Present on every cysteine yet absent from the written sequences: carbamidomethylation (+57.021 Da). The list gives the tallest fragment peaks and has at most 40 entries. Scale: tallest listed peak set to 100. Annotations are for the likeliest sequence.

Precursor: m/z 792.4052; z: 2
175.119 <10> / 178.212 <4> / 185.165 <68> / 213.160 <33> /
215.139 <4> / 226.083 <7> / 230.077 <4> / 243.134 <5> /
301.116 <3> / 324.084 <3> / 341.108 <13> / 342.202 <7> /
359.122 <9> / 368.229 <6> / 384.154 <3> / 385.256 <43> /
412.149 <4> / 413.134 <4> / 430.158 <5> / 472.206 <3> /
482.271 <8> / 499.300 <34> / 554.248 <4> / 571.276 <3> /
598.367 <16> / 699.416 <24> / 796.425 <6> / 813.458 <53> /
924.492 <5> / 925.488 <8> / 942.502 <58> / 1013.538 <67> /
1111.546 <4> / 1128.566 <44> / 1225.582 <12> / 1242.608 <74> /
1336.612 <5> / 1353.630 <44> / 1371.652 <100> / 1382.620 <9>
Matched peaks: 175.12 is y1 | 185.17 is a2 | 213.16 is b2 | 215.14 is IE-28 internal | 230.08 is ND internal | 243.13 is IE internal | 301.12 is NDA internal | 341.11 is END-18 internal | 342.20 is b3 | 359.12 is END internal | 368.23 is y3-17 | 385.26 is y3 | 430.16 is ENDA internal | 472.21 is IEND internal | 482.27 is y4-17 | 499.30 is y4 | 554.25 is b5-17 | 571.28 is b5 | 598.37 is y5 | 699.42 is y6 | 796.43 is y7-17 | 813.46 is y7 | 924.49 is y8-18 | 942.50 is y8 | 1013.54 is y9 | 1111.55 is y10-17 | 1128.57 is y10 | 1225.58 is y11-17 | 1242.61 is y11 | 1353.63 is y12-18 | 1371.65 is y12
Peptide: VIENDAENTVNPLR (0.99)
Modified residues: none
Formula: C66H110N20O25
Error: +0.5 ppm
Bonds covered: 11 of 13
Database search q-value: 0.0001

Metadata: Species listed for the study: Spodoptera frugiperda and Trichoplusia ni. Sample conditions: strain: High Five; material: cells; extract: tryptic peptides, high pH reversed-phase prefractionated; method: MaxQuant Andromeda peak list, HCD FTMS. Peptides were generated by digestion with trypsin. These are deconvoluted peaks, so an ion of higher charge, the precursor included, can appear at its 1+ m/z.